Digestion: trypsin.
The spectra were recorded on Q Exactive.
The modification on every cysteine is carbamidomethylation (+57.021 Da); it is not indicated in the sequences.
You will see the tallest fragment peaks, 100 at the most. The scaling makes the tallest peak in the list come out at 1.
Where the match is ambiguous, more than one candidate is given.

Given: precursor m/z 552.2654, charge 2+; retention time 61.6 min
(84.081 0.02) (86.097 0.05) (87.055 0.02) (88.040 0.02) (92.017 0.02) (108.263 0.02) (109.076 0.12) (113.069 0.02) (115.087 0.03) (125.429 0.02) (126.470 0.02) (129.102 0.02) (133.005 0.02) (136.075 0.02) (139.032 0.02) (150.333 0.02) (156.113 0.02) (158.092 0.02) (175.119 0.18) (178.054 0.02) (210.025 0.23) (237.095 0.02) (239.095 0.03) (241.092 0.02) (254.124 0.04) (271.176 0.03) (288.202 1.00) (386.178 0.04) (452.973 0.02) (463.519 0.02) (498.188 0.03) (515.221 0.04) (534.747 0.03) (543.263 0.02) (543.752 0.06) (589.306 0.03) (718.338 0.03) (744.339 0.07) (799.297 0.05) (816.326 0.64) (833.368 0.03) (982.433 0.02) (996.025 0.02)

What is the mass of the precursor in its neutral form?
Neutral mass = 2 × (m/z − 1.00728) = 1102.516 Da.

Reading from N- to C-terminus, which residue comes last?
Arginine [R].

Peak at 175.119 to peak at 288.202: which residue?
The spacing of 113.083 matches leucine or isoleucine (L/I), whose residue mass is 113.084.

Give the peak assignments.
  175.119 y1 +R
  288.202 y2 +L
  589.306 y4 +WD
  833.368 y6 +DE
  386.178 b3 +NRD
  515.221 b4 +E
  816.326 b6 +WD
  158.092 y1-NH3
  271.176 y2-NH3
  254.124 b2-NH3
  498.188 b4-NH3
  799.297 b6-NH3
  87.055 a1
  543.263 parent-H2O++
  543.752 parent-NH3++
  86.097 imm L/I
  88.040 imm D

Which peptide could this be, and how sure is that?
NRDEWDLR, firm

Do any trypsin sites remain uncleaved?
1 (after R2).

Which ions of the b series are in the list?
b3, b4 and b6.

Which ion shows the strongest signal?
m/z 288.202 is due to y2, that is, the last 2 residues (LR), charge 1+.

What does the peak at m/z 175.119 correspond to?
It is y1 at m/z 175.119: the last residue (R), charge 1+.